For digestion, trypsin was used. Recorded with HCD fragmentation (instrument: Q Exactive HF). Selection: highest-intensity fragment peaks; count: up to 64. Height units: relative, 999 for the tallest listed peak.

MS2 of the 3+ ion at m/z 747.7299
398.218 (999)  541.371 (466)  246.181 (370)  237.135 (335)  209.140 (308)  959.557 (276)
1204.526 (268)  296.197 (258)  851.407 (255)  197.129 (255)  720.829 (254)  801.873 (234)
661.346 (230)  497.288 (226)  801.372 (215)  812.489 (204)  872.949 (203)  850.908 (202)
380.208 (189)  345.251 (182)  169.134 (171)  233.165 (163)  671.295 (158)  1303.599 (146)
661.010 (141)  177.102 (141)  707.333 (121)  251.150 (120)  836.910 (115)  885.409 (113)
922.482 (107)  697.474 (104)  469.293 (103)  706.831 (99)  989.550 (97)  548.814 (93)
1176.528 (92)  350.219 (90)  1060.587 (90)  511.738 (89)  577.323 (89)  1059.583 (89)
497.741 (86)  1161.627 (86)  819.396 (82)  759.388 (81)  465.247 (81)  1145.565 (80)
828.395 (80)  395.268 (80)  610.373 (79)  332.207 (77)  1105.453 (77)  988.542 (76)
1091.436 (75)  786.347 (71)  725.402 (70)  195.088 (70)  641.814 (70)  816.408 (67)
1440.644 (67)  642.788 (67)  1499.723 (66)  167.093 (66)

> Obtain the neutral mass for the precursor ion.
It is 2240.168 Da, since (m/z − 1.00728) × 3 gives that value.

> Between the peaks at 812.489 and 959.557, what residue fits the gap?
The residue matching the gap of 147.068 is phenylalanine (F), residue mass 147.068.

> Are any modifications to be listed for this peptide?
None.

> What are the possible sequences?
FLHVLDTFDGHFDGVPVVVK, 0.99

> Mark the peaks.
b3 (398.218), y5 (541.371), y2 (246.181), int HV (237.135), int HV-CO (209.140), y9 (959.557), int VPV (296.197), b15++ 13C (851.407), int VP (197.129), b14++ 13C (801.873), y18+++ 13C (661.346), b4 (497.288), b14++ (801.372), y8 (812.489), y16++ (872.949), b15++ (850.908), b3-H2O (380.208), y3 (345.251), int VP-CO (169.134), a2 (233.165), y18+++ (661.010), int LH (251.150), y17++ (922.482), a4 (469.293), y10++ (548.814), int LHV (350.219), y11++ (577.323), int HVLD (465.247), b10 (1145.565), int VPVV (395.268), b5 (610.373), b6 (725.402), int GH (195.088), b11++ (641.814), y15++ (816.408), int GH-CO (167.093)